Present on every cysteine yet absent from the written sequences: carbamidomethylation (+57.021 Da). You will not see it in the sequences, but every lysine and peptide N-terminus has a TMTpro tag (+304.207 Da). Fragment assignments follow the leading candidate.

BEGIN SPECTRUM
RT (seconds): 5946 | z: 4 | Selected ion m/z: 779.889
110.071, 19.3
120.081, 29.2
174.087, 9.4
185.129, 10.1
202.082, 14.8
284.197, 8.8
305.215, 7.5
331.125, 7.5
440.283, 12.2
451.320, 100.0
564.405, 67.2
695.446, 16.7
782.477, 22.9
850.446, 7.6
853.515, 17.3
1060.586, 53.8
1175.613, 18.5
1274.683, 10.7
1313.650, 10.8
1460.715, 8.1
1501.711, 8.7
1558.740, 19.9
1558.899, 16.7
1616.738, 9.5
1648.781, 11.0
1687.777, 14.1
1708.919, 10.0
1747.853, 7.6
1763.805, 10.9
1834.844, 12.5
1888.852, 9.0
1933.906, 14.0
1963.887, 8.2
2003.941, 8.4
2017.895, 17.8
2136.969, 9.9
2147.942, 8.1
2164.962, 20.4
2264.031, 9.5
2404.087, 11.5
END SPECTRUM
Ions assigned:
* 451.320 = y1
* 564.405 = y2
* 695.446 = y3
* 782.477 = y4
* 853.515 = y5
* 1888.852 = b14
* 2017.895 = b15
* 2164.962 = b16
* 2264.031 = b17
* 1708.919 = y12-H2O
* 2147.942 = b16-NH3
* 2404.087 = b19-H2O
* 2136.969 = a16
* 110.071 = imm(H)
* 120.081 = imm(F)
* 305.215 = whole tag
Top candidate: NSEADGMFAYVFHDEFVASMIK
How sure: 90%
Chemical formula: C129[13C]14H212N28[15N]4O41S2
Monoisotopic mass: 3115.5280 Da
Explained intensity: 55%
Backbone bonds with an ion: 8 of 21
Protein match: Plexin-A4 (Plxna4, D3ZES7)
Taxon: Rattus norvegicus
Residues the ladder does not order: N1-D14

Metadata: Sample from Rattus norvegicus. Recorded for this sample: material: hippocampus; time: young adult (8 weeks old at start); tmt mix: ethanol gavage and water gavage rats; fraction: 6. The digesting enzyme was trypsin. Run on Q Exactive HF.